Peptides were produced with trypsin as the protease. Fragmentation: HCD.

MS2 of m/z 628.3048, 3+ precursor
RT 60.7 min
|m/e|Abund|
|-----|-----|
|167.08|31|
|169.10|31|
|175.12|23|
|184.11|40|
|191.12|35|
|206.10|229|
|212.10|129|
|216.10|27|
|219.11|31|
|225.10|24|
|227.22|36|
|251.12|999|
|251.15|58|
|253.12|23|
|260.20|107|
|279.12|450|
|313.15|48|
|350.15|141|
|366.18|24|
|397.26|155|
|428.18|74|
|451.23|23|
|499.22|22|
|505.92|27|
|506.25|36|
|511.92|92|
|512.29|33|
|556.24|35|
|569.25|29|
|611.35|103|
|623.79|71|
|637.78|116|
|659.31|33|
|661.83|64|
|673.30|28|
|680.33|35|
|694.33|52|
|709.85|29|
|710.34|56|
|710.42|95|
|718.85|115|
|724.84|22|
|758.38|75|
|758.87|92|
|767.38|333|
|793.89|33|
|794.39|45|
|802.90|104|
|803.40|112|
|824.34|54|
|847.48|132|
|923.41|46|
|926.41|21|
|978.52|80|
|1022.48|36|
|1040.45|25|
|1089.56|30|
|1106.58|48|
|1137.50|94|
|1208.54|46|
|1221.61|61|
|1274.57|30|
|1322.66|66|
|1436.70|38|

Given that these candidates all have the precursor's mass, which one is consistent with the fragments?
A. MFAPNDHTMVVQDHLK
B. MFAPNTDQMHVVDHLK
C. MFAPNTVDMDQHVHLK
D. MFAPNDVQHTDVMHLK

Option B.

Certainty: 0.99
Peaks accounted for:
* 169.10 = AP internal
* 184.11 = PN-CO internal
* 191.12 = FA-CO internal
* 212.10 = PN internal
* 216.10 = NT internal
* 219.11 = FA internal
* 251.12 = a2
* 251.15 = HL internal
* 260.20 = y2
* 279.12 = b2
* 313.15 = PNT internal
* 350.15 = b3
* 366.18 = DHL internal
* 397.26 = y3
* 428.18 = PNTD internal
* 451.23 = HVVD internal
* 511.92 = y13^3+
* 556.24 = PNTDQ internal
* 611.35 = y5
* 661.83 = y11^2+
* 709.85 = y12-H2O^2+
* 710.34 = y12-NH3^2+
* 710.42 = y6
* 718.85 = y12^2+
* 758.38 = y13-H2O^2+
* 758.87 = y13-NH3^2+
* 767.38 = y13^2+
* 793.89 = y14-H2O^2+
* 794.39 = y14-NH3^2+
* 802.90 = y14^2+
* 803.40 = y14^2+ iso1
* 847.48 = y7
* 978.52 = y8
* 1089.56 = y9-NH3
* 1106.58 = y9
* 1221.61 = y10
* 1322.66 = y11
* 1436.70 = y12